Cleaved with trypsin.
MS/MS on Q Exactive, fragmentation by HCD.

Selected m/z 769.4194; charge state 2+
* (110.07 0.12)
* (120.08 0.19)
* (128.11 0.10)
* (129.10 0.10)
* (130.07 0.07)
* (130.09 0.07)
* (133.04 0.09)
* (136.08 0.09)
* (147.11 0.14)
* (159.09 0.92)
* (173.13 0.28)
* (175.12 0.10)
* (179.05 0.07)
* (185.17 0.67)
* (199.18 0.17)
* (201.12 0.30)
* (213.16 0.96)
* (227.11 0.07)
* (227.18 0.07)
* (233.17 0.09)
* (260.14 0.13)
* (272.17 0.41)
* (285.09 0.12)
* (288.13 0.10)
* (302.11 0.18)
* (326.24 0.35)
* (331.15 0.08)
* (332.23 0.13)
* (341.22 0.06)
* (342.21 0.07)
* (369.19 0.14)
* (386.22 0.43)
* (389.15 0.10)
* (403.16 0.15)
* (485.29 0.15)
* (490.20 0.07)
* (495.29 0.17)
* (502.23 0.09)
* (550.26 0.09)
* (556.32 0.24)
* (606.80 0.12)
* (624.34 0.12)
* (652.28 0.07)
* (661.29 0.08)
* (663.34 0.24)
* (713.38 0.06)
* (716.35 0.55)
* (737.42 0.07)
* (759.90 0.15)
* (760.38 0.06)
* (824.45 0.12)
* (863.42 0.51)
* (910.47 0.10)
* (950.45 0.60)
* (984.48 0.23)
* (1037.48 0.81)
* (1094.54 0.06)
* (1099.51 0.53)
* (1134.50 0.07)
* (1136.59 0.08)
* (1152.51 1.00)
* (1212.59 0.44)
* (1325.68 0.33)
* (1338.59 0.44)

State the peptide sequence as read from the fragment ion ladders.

The precursor ion at m/z 769.4194 carries charge 2+, so its neutral mass is 1536.824 Da.

y ladder as read from the C-terminus, with water plus a proton (19.018) as the base:
y1 147.11: +128.09 = K
y2 332.23: +185.12 = K(+57.02)
y3 495.29: +163.06 = Y
y4 624.34: +129.05 = E
y5 737.42: +113.08 = L/I
y6 824.45: +87.03 = S
y7 984.48: +160.03 = C(+57.02)
y8 1099.51: +115.03 = D
y9 1212.59: +113.08 = L/I
y10 1325.68: +113.09 = L/I
Remaining mass between the last y ion and MH+: 212.15 = a gap that could be L/I + V

Take a proton (1.007) as the start and read the b series from the N-terminus:
b2 213.16: +212.15 = a gap that could be L/I + V
b3 326.24: +113.08 = L/I

That gives [212.15]LLDC(+57.02)SLEYK(+57.02)K; these steps do not settle the rest. Mass does not tell L from I, so L stands for either.

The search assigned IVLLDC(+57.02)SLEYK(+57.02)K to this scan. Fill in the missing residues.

Gap 212.15 -> IV (212.152)
Its calculated mass is 1536.822 Da, and the precursor gives 1536.824.

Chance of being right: 90%
Identified fragments: 129.10 [y1-H2O] | 130.09 [y1-NH3] | 133.04 [imm(C(cam))] | 136.08 [imm(Y)] | 147.11 [y1] | 185.17 [a2] | 213.16 [b2] | 326.24 [b3] | 332.23 [y2] | 490.20 [C(+57.02)SLE internal] | 495.29 [y3] | 502.23 [LLDC(+57.02) internal] | 550.26 [y8²⁺] | 606.80 [y9²⁺] | 624.34 [y4] | 663.34 [y10²⁺] | 737.42 [y5] | 824.45 [y6] | 984.48 [y7] | 1099.51 [y8] | 1212.59 [y9] | 1325.68 [y10]